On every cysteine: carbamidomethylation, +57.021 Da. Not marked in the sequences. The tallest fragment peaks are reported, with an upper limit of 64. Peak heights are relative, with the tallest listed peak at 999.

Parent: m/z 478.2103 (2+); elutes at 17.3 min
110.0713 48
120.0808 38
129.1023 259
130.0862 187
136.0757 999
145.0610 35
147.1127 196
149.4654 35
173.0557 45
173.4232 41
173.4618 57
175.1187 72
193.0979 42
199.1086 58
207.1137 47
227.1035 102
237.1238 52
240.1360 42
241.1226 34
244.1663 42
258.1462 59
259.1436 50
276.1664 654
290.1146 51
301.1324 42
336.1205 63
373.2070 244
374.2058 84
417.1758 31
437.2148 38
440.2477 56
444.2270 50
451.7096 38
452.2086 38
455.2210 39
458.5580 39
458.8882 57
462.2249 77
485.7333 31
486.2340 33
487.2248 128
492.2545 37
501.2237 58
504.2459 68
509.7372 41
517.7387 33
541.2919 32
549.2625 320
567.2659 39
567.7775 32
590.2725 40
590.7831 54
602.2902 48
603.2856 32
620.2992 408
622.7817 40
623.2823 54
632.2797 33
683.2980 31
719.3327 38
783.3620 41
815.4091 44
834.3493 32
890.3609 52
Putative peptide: DGYASADTR (prob. 99%)
Modified residues: none
Formula: C38H58N12O17
Monoisotopic mass: 954.4043 Da
Explained intensity: 45%
Bond coverage: 5 of 8
Residues whose order the peaks leave open: D1-G2, S5-D7
Peak identities: imm. Y (136.0757) | y2 (276.1664) | y6 (620.2992) | y5 (549.2625) | y1 (175.1187) | b3 (336.1205) | y6-H2O (602.2902) | b2 (173.0557) | y7 (783.3620) | a2 (145.0610)

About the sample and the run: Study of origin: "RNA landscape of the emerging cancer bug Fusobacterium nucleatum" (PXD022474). The sample material stems from Fusobacterium nucleatum subsp. nucleatum ATCC 23726. Sample conditions: strain: ATCC 23726. Digestion enzyme: trypsin. Recorded with HCD fragmentation (instrument: Orbitrap Fusion).